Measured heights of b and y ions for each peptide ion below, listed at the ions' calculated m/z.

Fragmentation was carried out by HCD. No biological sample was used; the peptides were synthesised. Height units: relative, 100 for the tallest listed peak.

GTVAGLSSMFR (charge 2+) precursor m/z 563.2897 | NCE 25
159.076 = 5% (b2), 175.119 = 3% (y1), 258.145 = 18% (b3), 322.187 = 4% (y2), 329.182 = 19% (b4)
370.692 = 1% (y6++), 386.203 = 4% (b5), 399.202 = 1% (y7++), 434.721 = 3% (y8++), 453.228 = 4% (y3)
484.255 = 11% (y9++), 499.287 = 4% (b6), 534.779 = 1% (y10++), 540.260 = 16% (y4), 586.320 = 2% (b7)
627.292 = 56% (y5), 673.352 = 1% (b8), 740.376 = 19% (y6), 797.397 = 100% (y7), 804.392 = 1% (b9)
868.435 = 71% (y8), 951.460 = 1% (b10), 967.503 = 8% (y9)

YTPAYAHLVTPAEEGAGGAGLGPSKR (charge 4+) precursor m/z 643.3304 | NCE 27
175.119 = 1% (y1), 265.118 = 24% (b2), 357.716 = 2% (y7++), 393.235 = 1% (y8++), 421.746 = 2% (y9++)
450.257 = 4% (y10++), 485.251 = 12% (y16+++), 485.775 = 2% (y11++), 487.299 = 2% (y4), 514.286 = 8% (y12++)
518.934 = 4% (y17+++), 544.320 = 6% (y5), 578.807 = 5% (y13++), 635.338 = 2% (y20+++), 643.328 = 14% (y14++)
643.332 = 14% (b12++), 657.404 = 1% (y6), 659.017 = 1% (y21+++), 678.847 = 3% (y15++), 713.371 = 5% (y22+++)
714.426 = 4% (y7), 727.373 = 21% (y16++), 737.050 = 4% (y23+++), 769.401 = 100% (y24+++), 777.897 = 13% (y17++)
785.463 = 1% (y8), 803.084 = 3% (y25+++), 827.431 = 9% (y18++), 842.484 = 2% (y9), 883.973 = 5% (y19++)
899.506 = 4% (y10), 952.503 = 5% (y20++), 970.543 = 1% (y11), 988.021 = 2% (y21++), 1016.520 = 1% (b9)
1027.564 = 1% (y12), 1069.553 = 1% (y22++), 1117.568 = 1% (b10), 1156.607 = 1% (y13)

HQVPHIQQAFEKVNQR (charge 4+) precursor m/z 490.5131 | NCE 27
175.119 = 22% (y1), 258.648 = 11% (y4++), 266.125 = 21% (b2), 300.156 = 85% (b5++), 303.178 = 8% (y2)
322.696 = 31% (y5++), 347.186 = 7% (b9+++), 356.698 = 25% (b6++), 365.193 = 22% (b3), 387.217 = 7% (y6++)
417.220 = 84% (y3), 420.727 = 23% (b7++), 439.223 = 4% (b11+++), 454.249 = 32% (y11+++), 460.751 = 11% (y7++)
462.246 = 17% (b4), 484.757 = 58% (b8++), 496.270 = 18% (y8++), 499.936 = 34% (y12+++), 514.944 = 26% (b13+++)
516.289 = 95% (y4), 520.275 = 100% (b9++), 532.286 = 52% (y13+++), 560.299 = 46% (y9++), 565.309 = 34% (y14+++)
593.809 = 48% (b10++), 599.305 = 55% (b5), 607.995 = 25% (y15+++), 624.328 = 62% (y10++), 644.384 = 41% (y5)
658.331 = 81% (b11++), 680.870 = 57% (y11++), 712.389 = 12% (b6), 722.378 = 11% (b12++), 749.400 = 12% (y12++)
773.426 = 20% (y6), 797.926 = 38% (y13++), 840.448 = 9% (b7), 920.495 = 10% (y7), 991.532 = 7% (y8)
1186.612 = 5% (b10)

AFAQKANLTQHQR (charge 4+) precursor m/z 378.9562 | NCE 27
175.119 = 12% (y1), 219.113 = 26% (b2), 220.622 = 10% (y3++), 284.651 = 2% (y4++), 290.150 = 1% (b3)
303.178 = 21% (y2), 335.175 = 10% (y5++), 365.872 = 7% (y9+++), 391.717 = 9% (y6++), 408.558 = 7% (y10+++)
432.237 = 77% (y11+++), 440.236 = 46% (y3), 448.738 = 15% (y7++), 481.260 = 23% (y12+++), 484.257 = 44% (y8++)
546.303 = 1% (b5), 548.305 = 100% (y9++), 568.295 = 41% (y4), 612.334 = 9% (y10++), 647.852 = 9% (y11++)
669.343 = 30% (y5), 782.427 = 7% (y6), 896.470 = 8% (y7), 967.507 = 11% (y8)

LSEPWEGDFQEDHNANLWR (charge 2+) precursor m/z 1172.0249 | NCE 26
175.119 = 5% (y1), 361.198 = 5% (y2), 474.282 = 3% (y3), 588.325 = 4% (y4), 613.298 = 2% (b5)
659.362 = 4% (y5), 715.334 = 1% (y11++), 742.341 = 8% (b6), 773.405 = 9% (y6), 801.358 = 5% (y13++)
865.880 = 5% (y14++), 910.464 = 14% (y7), 914.389 = 8% (b8), 1007.446 = 100% (y16++), 1025.491 = 7% (y8)
1061.457 = 3% (b9), 1071.967 = 13% (y17++), 1115.483 = 5% (y18++), 1154.534 = 11% (y9), 1282.592 = 6% (y10)
1318.559 = 2% (b11), 1429.661 = 10% (y11), 1433.586 = 1% (b12), 1544.688 = 1% (y12), 1570.645 = 2% (b13)
1601.709 = 9% (y13)

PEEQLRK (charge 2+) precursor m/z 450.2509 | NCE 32
147.113 = 23% (y1), 227.103 = 44% (b2), 303.214 = 9% (y2), 337.203 = 3% (y5++), 356.145 = 10% (b3)
377.198 = 11% (b6++), 401.725 = 11% (y6++), 416.298 = 4% (y3), 484.204 = 4% (b4), 544.357 = 26% (y4)
673.399 = 95% (y5), 753.389 = 18% (b6), 802.442 = 100% (y6)

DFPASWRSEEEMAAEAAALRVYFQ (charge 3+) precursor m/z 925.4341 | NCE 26
147.076 = 93% (y1), 263.103 = 10% (b2), 294.145 = 93% (y2), 457.208 = 14% (y3), 556.277 = 7% (y4)
667.786 = 31% (b11++), 712.378 = 38% (y5), 733.306 = 9% (b12++), 768.825 = 33% (b13++), 804.343 = 36% (b14++)
825.462 = 39% (y6), 868.865 = 40% (b15++), 896.499 = 42% (y7), 904.383 = 27% (b16++), 939.902 = 10% (b17++)
967.536 = 49% (y8), 1038.573 = 33% (y9), 1110.013 = 44% (b20++), 1159.547 = 50% (b21++), 1167.616 = 16% (y10)
1238.653 = 9% (y11), 1241.079 = 100% (b22++), 1314.613 = 38% (b23++)

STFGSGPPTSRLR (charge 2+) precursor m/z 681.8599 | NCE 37
175.119 = 100% (y1), 189.087 = 57% (b2), 288.203 = 27% (y2), 365.222 = 7% (y6++), 393.177 = 12% (b4)
413.748 = 65% (y7++), 442.259 = 41% (y8++), 485.775 = 18% (y9++), 514.286 = 38% (y10++), 587.820 = 74% (y11++)
632.384 = 9% (y5), 638.344 = 20% (y12++), 729.437 = 18% (y6), 826.489 = 28% (y7), 883.511 = 22% (y8)
970.543 = 16% (y9), 1027.564 = 34% (y10), 1075.517 = 21% (b11), 1174.633 = 13% (y11), 1188.601 = 15% (b12)